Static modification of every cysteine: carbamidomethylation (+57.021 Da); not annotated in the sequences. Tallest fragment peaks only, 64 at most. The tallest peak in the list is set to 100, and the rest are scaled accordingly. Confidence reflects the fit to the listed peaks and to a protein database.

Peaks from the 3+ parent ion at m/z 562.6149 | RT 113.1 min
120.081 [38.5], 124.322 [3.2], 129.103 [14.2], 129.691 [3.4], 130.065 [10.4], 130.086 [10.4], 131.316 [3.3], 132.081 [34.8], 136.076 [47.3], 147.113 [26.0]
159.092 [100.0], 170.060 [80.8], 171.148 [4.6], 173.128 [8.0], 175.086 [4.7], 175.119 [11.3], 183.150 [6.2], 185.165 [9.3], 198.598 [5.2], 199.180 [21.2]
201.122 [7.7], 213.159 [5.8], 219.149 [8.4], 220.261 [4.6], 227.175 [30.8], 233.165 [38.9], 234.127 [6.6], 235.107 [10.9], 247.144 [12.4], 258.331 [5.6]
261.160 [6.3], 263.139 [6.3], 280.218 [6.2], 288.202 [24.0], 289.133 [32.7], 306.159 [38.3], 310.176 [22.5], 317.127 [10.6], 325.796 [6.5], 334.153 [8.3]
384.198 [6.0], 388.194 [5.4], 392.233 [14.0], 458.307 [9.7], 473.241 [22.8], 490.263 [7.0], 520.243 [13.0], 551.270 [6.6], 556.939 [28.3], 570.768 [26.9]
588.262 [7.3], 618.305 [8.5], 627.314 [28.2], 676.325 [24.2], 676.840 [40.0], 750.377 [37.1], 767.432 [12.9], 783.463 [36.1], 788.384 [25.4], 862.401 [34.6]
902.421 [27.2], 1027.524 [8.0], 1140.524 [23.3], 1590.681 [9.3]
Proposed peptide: WFVLTHNSLDYYK
P(correct): 99%
PTMs: none
Formula: C82H112N18O21
Matched intensity: 54%
Protein: Unconventional myosin-X (MYO10, Q9HD67)
Position in protein: 1418-1430
Order not fixed by the main ion series: S8-L9
Interpreted peaks:
  147.113 y1
  310.176 y2
  473.241 y3
  588.262 y4
  788.384 y6
  902.421 y7
  520.243 y8 2+
  1140.524 y9
  570.768 y9 2+
  627.314 y10 2+
  676.840 y11 2+
  750.377 y12 2+
  334.153 b2
  129.103 y1-H2O
  130.086 y1-NH3
  618.305 y10-H2O 2+
  306.159 a2
  556.939 precursor-NH3 3+
  173.128 int. SL-CO
  185.165 int. VL-CO
  201.122 int. SL
  213.159 int. VL
  219.149 int. FV-CO
  247.144 int. FV
  120.081 imm(F)
  136.076 imm(Y)
  159.092 imm(W)

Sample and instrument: The material is from Homo sapiens. Exosomes secreted by four epithelial ovarian cancer cell lines (OVCAR3, OVCAR433, OVCAR5, SKOV3) were profiled by shotgun proteomics to achieve deep coverage. The exosome proteomes were compared with public exosome data and the NCI 60 cell line proteome; each cell line was sampled at different passages with duplicate injections. Sample details: strain: OVCAR3; material: exosomes from cell culture; health: epithelial ovarian cancer; method: Q Exactive LC-MS/MS. The digest was prepared with trypsin. Fragmentation type: HCD.